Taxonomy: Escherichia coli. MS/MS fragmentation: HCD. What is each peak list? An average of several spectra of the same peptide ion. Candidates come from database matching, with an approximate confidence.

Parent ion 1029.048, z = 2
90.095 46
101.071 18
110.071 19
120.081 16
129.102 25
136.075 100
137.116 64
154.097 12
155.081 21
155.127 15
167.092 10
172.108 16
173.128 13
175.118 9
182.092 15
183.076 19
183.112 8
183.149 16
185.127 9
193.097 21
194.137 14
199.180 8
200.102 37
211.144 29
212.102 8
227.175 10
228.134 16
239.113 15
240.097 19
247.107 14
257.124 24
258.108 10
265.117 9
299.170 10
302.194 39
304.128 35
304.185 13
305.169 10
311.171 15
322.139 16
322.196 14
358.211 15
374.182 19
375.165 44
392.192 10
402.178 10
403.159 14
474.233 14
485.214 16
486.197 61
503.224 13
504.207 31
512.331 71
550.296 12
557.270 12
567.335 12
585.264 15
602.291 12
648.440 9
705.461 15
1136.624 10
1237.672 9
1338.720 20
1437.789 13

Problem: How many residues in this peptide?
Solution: 19 amino acid residues.

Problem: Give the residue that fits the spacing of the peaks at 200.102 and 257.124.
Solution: Difference 57.022, in line with glycine (G) (residue mass 57.021).

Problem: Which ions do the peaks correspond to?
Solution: [(155.127, "y1 +K[Label:13C(6)15N(2)]"), (302.194, "y2 +F"), (512.331, "y4 +PL"), (648.440, "y5 +K[Label:13C(6)15N(2)]"), (705.461, "y6 +G"), (1136.624, "y10"), (1237.672, "y11 +T"), (1338.720, "y12 +T"), (1437.789, "y13 +V"), (200.102, "b2 +QA"), (257.124, "b3 +G"), (137.116, "y1-H2O"), (182.092, "b2-H2O"), (183.076, "b2-NH3"), (239.113, "b3-H2O"), (240.097, "b3-NH3"), (402.178, "b4-H2O"), (403.159, "b4-NH3"), (503.224, "b5-H2O"), (504.207, "b5-NH3"), (602.291, "b6-H2O"), (101.071, "a1"), (172.108, "a2"), (183.149, "PL-CO internal"), (194.137, "GK[Label:13C(6)15N(2)] internal"), (211.144, "PL internal"), (247.107, "YT-H2O internal"), (258.108, "EQ internal"), (265.117, "YT internal"), (304.128, "GYT-H2O internal"), (322.139, "GYT internal"), (322.196, "QGK[Label:13C(6)15N(2)] internal"), (358.211, "PLF internal"), (120.081, "F immonium"), (136.075, "Y immonium")]

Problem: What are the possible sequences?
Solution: QAGYTVVTTSSEQGK[Label:13C(6)15N(2)]PLFK[Label:13C(6)15N(2)]
Confidence in the match: confident, 99%
Alternative assignments: none found

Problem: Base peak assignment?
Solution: At m/z 136.075 the ion is Y immonium, which denotes the immonium ion of tyrosine.

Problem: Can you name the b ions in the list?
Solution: b2 and b3.

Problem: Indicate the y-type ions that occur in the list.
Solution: y1, y2, y4, y5, y6, y10, y11, y12 and y13.

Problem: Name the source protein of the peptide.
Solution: Uncharacterized tRNA/rRNA methyltransferase YfiF (yfiF, P0AGJ5), residues 267 to 285.